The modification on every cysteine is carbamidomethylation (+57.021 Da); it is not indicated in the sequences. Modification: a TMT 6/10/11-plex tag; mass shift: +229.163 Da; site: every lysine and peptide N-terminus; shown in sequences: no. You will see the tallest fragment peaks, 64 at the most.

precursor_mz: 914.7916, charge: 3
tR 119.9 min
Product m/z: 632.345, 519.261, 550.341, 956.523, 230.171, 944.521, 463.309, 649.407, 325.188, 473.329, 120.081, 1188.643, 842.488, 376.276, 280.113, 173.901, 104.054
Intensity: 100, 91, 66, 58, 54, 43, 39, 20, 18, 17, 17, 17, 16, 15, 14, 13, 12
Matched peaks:
104.054	imm M
120.081	imm F
230.171	intact tag
325.188	int. PLN
376.276	y1+
463.309	y2+
519.261	b3+
550.341	y3+
632.345	b4+
649.407	y4+
842.488	b6+
956.523	b7+
Suggested sequence: SSDLPLNIECFMNDIDVSSK (0.90)
Monoisotopic mass: 2741.3658 Da; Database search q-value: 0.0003; Protein match: Heat shock 70 kDa protein 4a (hspa4a, Q7ZU46); Residues: 281-300; Residues the ladder does not order: S1-D3, P5-L6, I8-D16

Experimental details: Material from Danio rerio was analysed. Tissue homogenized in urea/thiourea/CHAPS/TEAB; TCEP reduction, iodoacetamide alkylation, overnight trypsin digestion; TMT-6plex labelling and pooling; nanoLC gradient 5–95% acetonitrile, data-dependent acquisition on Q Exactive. Sample details: material: testis; time: 21 days exposure. Proteins were digested with trypsin. The instrument was Q Exactive.